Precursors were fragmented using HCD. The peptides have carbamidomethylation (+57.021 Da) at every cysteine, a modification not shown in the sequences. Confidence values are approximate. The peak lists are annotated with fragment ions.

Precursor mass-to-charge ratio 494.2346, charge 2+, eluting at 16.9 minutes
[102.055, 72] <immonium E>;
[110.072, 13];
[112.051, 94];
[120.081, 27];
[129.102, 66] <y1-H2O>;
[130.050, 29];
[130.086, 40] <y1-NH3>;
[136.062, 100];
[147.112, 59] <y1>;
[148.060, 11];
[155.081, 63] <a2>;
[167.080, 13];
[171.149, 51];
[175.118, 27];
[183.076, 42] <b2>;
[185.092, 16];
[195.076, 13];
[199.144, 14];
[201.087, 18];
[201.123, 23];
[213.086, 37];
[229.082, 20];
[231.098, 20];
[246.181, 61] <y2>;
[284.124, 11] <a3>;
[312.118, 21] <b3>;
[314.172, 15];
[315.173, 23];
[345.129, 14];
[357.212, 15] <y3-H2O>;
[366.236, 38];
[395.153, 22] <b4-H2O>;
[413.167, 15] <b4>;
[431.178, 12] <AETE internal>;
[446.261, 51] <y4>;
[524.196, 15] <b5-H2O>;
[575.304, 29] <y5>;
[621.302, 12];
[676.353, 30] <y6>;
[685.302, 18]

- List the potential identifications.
  [-17.0265]-QAETEAEVK (99%)

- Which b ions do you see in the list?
  b2, b3 and b4.